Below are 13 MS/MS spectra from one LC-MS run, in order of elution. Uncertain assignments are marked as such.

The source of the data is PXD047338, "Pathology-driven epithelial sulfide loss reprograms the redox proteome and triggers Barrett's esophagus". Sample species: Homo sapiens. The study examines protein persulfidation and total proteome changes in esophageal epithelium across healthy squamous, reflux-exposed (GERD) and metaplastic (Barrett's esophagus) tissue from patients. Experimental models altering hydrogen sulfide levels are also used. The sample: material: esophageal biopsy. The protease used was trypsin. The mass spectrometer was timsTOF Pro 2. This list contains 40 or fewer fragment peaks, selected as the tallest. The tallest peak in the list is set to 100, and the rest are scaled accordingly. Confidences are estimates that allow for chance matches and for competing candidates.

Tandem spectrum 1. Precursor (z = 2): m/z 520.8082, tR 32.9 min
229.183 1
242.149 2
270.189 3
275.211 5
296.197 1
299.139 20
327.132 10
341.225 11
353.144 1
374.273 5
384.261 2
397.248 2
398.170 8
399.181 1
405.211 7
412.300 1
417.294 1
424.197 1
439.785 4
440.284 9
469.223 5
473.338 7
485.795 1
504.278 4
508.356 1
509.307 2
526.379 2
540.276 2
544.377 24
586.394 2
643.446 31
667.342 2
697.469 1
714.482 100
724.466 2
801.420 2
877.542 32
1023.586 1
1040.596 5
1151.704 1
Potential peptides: {"YYAVAVVKK": "99%"}
Molecular formula: C51H81N11O12 | Error: -4.6 ppm | Neutral mass: 1039.602 Da
Peak identities:
- int AVA, 242.149
- a2, 299.139
- b2, 327.132
- y3, 374.273
- b3, 398.170
- int YAVA, 405.211
- y4, 473.338
- y5, 544.377
- y6, 643.446
- b6, 667.342
- y7, 714.482
- y8, 877.542

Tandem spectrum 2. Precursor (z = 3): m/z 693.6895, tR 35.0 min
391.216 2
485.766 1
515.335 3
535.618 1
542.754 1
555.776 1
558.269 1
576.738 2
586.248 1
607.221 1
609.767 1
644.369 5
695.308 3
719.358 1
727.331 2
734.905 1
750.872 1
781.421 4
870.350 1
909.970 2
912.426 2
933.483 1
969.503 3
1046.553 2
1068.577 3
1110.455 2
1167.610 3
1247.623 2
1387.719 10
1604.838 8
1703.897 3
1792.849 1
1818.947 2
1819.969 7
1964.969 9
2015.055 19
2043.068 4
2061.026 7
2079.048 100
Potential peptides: none found
Neutral mass: 2078.047 Da

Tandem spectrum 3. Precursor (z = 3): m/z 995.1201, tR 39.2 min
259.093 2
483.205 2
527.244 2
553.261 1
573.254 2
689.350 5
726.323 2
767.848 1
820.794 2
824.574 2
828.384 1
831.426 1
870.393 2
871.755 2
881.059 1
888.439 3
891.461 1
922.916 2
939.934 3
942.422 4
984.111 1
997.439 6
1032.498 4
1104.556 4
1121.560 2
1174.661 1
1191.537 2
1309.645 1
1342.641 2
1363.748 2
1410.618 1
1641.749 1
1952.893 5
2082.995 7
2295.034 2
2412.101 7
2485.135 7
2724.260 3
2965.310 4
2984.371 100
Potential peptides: {"EELQAN(+0.98)GSAPAADKEEPAAAGSGAASPSAAEK": "85%", "anything else": "15%"}
Molecular formula: C122H195N35O52 | Error: -10.2 ppm | Neutral mass: 2982.338 Da
Peak identities:
- b2, 259.093
- b4-NH3, 483.205
- b5-H2O, 553.261
- y7, 689.350
- y9, 831.426
- y10, 888.439
- y12, 1032.498
- b26^2, 1191.537
- y16, 1342.641
- b31-NH3^2, 1410.618
- b16, 1641.749
- y23, 2082.995
- b25, 2295.034

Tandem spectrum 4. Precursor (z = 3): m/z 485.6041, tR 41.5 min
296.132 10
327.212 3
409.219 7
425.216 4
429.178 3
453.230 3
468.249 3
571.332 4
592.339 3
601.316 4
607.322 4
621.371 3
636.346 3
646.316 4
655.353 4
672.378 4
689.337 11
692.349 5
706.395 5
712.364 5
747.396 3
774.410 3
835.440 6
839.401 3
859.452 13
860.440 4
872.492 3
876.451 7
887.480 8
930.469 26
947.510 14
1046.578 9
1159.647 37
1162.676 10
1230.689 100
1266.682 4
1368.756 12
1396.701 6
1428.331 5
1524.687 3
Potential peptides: {"SHALVAGIDRYPR": "60%", "anything else": "40%"}
Neutral mass: 1453.790 Da
Peak identities:
- b3, 296.132
- b4, 409.219
- y10-H2O^2, 571.332
- b7, 636.346
- y5-NH3, 689.337
- y7-NH3, 859.452
- y8-NH3, 930.469
- y8, 947.510
- y9, 1046.578
- y10, 1159.647
- y11, 1230.689

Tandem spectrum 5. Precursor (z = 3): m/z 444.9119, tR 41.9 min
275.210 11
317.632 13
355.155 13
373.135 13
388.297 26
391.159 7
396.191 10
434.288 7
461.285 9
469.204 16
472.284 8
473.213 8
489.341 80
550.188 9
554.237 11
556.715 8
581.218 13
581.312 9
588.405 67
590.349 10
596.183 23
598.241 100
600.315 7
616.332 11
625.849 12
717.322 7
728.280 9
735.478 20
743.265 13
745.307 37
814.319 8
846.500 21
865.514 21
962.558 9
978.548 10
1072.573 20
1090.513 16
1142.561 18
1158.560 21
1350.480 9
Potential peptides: {"TAAE(-18.01)NEFVTLKK": "55%", "TAAENE(-18.01)FVTLKK": "20%", "T(-18.01)AAENEFVTLKK": "10%", "anything else": "15%"}
Neutral mass: 1331.714 Da
Peak identities, taking the likeliest candidate:
- y2, 275.210
- b4, 355.155
- y3, 388.297
- int NEF, 391.159
- b5, 469.204
- y4, 489.341
- b6-NH3, 581.218
- y5, 588.405
- b6, 598.241
- y11^2, 616.332
- b7-NH3, 728.280
- y6, 735.478
- b7, 745.307
- y7-H2O, 846.500
- y8, 978.548
- y9-NH3, 1072.573

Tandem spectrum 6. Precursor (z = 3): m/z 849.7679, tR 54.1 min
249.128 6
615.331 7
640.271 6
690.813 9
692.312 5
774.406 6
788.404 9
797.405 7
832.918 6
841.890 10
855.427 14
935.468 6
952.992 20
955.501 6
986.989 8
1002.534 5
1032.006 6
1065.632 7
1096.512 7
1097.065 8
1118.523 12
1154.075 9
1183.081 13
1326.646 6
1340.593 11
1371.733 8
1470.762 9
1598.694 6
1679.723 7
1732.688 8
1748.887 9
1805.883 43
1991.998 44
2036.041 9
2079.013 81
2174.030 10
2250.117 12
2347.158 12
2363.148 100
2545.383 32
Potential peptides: no reliable match
Neutral mass: 2546.282 Da

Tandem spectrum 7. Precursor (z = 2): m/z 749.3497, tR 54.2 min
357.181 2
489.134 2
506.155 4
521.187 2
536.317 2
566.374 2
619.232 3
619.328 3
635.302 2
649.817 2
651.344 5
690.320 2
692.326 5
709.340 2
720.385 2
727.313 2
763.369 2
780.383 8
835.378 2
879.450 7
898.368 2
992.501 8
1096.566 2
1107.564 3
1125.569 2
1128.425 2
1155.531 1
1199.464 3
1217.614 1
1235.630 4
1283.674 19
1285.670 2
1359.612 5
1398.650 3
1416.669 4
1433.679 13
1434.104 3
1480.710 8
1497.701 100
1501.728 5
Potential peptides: {"N(+0.98)M(+15.99)QDLVEDFKNK": "85%", "NM(+15.99)Q(+0.98)DLVEDFKNK": "15%"}
Molecular formula: C63H100N16O24S | Error: +2.1 ppm | Neutral mass: 1496.685 Da
Peak identities, taking the likeliest candidate:
- b4-NH3, 489.134
- b4, 506.155
- y4, 536.317
- b5, 619.232
- y5, 651.344
- y6-NH3, 763.369
- y6, 780.383
- y7, 879.450
- y9, 1107.564
- y10-H2O, 1217.614
- y10, 1235.630

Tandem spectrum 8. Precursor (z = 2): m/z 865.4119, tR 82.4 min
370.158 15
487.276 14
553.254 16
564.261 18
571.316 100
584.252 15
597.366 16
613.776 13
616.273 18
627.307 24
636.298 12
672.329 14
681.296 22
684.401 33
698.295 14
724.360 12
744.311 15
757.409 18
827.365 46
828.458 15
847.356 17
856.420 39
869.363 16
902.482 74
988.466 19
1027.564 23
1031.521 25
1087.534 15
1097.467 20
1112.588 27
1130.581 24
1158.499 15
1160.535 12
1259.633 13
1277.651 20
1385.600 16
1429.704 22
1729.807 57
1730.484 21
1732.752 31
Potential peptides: {"IIEQIEDM(+15.99)VTTASTY": "85%", "anything else": "15%"}
Molecular formula: C74H120N16O29S | Error: -2.0 ppm | Neutral mass: 1728.809 Da
Peak identities:
- y3, 370.158
- b5, 597.366
- y7-H2O, 724.360
- parent-H2O^2, 856.420
- b8, 988.466
- b9, 1087.534
- b13-H2O, 1429.704

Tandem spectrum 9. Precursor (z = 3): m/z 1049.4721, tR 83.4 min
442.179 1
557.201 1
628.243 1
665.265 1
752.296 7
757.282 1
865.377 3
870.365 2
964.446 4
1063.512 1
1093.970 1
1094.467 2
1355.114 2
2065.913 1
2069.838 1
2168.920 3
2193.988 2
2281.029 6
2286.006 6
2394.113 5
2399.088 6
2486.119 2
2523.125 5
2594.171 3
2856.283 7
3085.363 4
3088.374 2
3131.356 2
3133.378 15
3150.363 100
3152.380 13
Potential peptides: unassigned
Neutral mass: 3145.394 Da

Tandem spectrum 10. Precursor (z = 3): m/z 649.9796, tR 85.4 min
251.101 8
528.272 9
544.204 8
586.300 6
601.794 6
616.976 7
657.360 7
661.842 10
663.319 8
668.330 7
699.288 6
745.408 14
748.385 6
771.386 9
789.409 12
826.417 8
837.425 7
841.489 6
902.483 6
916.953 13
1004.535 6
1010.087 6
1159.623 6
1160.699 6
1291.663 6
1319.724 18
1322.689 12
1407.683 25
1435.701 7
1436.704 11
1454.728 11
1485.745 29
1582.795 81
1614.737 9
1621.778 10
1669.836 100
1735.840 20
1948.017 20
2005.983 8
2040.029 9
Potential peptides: {"DYSPYYK(+27.99)TIEELRDK": "85%", "DYSPYYKT(+27.99)IEELRDK": "5%"}
Molecular formula: C88H130N20O30 | Error: -4.7 ppm | Neutral mass: 1946.917 Da
Peak identities, taking the likeliest candidate:
- a2, 251.101
- y12^3, 528.272
- y10^2, 661.842
- y6-H2O, 771.386
- y6, 789.409
- y13-H2O^2, 826.417
- y7, 902.483
- y14^2, 916.953
- y9, 1159.623
- y10, 1322.689
- y11, 1485.745
- y12, 1582.795
- y13, 1669.836

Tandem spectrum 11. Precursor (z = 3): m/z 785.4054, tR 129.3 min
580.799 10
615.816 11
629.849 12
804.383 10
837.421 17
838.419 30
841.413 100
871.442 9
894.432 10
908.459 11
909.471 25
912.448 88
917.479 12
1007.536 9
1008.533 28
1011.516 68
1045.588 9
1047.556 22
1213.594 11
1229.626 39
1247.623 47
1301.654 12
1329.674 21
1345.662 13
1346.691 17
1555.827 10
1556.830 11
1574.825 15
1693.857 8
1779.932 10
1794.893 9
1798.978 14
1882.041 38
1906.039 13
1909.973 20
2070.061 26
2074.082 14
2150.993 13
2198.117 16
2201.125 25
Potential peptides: {"GVQYLNEIKDSVVAGFQWATK selected as M+1": "85%", "anything else": "15%"}
Molecular formula: C108H165N27O32 | Neutral mass: 2353.194 Da (M+1 peak)
Peak identities:
- b10^2, 580.799
- b7, 804.383
- y7, 837.421
- y7 13C, 838.419
- y8, 908.459
- b8, 917.479
- y9, 1007.536
- y9 13C, 1008.533
- b11-H2O, 1229.626
- b11, 1247.623
- b12-NH3, 1329.674
- b12, 1346.691
- b15-H2O, 1555.827
- b15-H2O 13C, 1556.830
- y17, 1906.039

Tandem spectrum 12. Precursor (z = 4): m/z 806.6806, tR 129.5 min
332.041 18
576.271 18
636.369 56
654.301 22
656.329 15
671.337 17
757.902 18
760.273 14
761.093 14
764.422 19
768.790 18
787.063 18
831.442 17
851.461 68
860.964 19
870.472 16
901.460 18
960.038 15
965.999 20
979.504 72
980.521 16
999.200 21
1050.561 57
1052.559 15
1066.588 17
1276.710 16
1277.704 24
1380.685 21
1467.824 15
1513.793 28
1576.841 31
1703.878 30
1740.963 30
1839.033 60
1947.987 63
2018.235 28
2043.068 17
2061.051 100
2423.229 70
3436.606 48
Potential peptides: {"EVN(+0.98)GIPVEDKRPEEIIQILAQSQGAITFK": "75%", "EVNGIPVEDKRPEEIIQ(+0.98)ILAQSQGAITFK": "5%", "anything else": "20%"}
Neutral mass: 3222.693 Da
Peak identities, taking the likeliest candidate:
- y6, 636.369
- y7, 764.422
- y8, 851.461
- b16-H2O^2, 901.460
- b17-NH3^2, 965.999
- y9, 979.504
- y27^3, 999.200
- y10, 1050.561
- y12, 1276.710
- y12 13C, 1277.704
- b17, 1947.987
- b18-H2O, 2043.068
- b18, 2061.051

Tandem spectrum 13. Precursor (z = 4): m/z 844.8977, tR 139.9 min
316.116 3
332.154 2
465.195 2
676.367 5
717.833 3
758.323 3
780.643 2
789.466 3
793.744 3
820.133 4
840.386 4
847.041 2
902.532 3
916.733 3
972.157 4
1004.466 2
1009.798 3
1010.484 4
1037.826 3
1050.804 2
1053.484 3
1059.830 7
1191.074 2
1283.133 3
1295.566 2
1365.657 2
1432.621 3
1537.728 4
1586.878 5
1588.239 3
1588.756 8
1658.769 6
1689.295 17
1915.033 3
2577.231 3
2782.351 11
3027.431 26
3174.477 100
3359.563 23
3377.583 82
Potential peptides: unassigned
Neutral mass: 3375.562 Da